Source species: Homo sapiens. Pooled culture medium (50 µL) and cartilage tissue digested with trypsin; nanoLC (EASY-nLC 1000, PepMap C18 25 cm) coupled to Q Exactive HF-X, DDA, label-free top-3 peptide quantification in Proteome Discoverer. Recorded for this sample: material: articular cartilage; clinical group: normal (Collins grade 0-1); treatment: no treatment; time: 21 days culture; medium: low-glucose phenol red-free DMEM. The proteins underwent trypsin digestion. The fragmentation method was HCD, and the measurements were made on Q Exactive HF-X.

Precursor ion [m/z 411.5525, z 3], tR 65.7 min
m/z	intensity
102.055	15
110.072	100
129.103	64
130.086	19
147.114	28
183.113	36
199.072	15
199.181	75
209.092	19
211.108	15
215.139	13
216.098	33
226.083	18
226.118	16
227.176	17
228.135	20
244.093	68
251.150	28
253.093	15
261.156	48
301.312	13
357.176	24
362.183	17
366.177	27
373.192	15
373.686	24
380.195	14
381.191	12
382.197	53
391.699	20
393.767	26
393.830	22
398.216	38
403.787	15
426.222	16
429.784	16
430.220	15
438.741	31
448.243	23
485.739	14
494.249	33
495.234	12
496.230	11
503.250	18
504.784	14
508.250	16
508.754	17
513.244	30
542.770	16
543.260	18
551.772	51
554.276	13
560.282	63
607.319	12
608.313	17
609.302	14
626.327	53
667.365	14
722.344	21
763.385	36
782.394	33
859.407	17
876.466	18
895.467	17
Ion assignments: y1 +K (147.114) | y2 +N (261.156) | y3 +H (398.216) | y4 +D (513.244) | y5 +L (626.327) | y6 +H (763.385) | y6^2 (382.197) | y7 +L (876.466) | y7^2 (438.741) | y9^2 +NE (560.282) | b2 +LN (228.135) | b3 +E (357.176) | b5 +LH (607.319) | y1-H2O (129.103) | y1-NH3 (130.086) | y3-NH3 (381.191) | y4-H2O (495.234) | y5-H2O (608.313) | y5-NH3 (609.302) | y6-H2O^2 (373.192) | y6-NH3^2 (373.686) | y7-NH3^2 (430.220) | y8-H2O^2 (494.249) | y9-NH3^2 (551.772) | b2-NH3 (211.108) | int. NE-CO (216.098) | int. NE-H2O (226.083) | int. NE (244.093) | int. LH (251.150) | int. DH (253.093) | int. ELH-H2O (362.183) | int. HLD (366.177) | int. ELH (380.195) | immonium E (102.055) | immonium H (110.072)
Shortlist:
  LNELHLDHNK | confident, 99%
Molecular formula: C53H85N17O17
Theoretical neutral mass: 1231.6309 Da
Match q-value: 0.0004
Protein: Biglycan (BGN, P21810)
Location: 231-240
Stretches of unproven order: none